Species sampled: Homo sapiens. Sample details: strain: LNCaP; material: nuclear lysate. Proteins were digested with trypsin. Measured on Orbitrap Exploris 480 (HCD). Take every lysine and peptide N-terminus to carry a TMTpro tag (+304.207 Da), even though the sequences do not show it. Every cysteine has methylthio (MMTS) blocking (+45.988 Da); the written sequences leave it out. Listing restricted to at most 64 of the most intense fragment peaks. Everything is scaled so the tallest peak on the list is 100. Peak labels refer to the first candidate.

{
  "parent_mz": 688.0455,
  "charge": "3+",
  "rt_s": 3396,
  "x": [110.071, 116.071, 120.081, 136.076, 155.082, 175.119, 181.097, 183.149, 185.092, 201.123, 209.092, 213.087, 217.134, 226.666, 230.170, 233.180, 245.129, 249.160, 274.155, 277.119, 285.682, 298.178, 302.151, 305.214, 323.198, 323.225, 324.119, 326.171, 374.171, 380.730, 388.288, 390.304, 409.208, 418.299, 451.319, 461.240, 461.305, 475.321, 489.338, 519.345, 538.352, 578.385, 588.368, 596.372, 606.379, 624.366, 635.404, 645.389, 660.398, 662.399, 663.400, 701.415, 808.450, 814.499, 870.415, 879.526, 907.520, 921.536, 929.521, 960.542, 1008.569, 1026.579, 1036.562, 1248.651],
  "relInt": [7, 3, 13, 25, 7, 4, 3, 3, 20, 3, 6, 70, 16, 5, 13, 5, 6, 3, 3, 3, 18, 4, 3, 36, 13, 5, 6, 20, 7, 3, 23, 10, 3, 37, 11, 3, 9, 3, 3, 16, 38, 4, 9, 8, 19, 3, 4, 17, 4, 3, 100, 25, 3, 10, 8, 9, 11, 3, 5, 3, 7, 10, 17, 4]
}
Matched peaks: y2 +KS = 538.35; y3 +Y = 701.42; y4 +L = 814.50; y5 +D = 929.52; y6 +P = 1026.58; b1 +I = 418.30; b2 +T = 519.35; b3 +S = 606.38; b4 +G = 663.40; b6 +PF = 907.52; b7 +E = 1036.56; b9 +PD = 1248.65; y6-H2O = 1008.57; b3-H2O = 588.37; b4-H2O = 645.39; a1 = 390.30; a3 = 578.39; a4 = 635.40; a6 = 879.53; internal GP = 155.08; internal PD-CO = 185.09; internal PD = 213.09; internal PF-CO = 217.13; internal PF = 245.13; internal FE = 277.12; internal GPF = 302.15; internal PDL = 326.17; internal PFE = 374.17; internal YK = 596.37; internal PDLYK = 921.54; immonium F = 120.08; immonium Y = 136.08; cleaved tag = 305.21
Ranked matches:
#1 ITSGPFEPDLYKS [99%]
Mods: only the fixed ones; Molecular formula: C83[13C]14H150N16[15N]4O28; Error: -6.4 ppm; Explained intensity: 76%; Cleavages seen: 10 of 12; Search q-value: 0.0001; Source protein: Proliferation-associated protein 2G4 (PA2G4, Q9UQ80); Observed mass: 2061.115 Da; Cleavage: one end was not made by the enzyme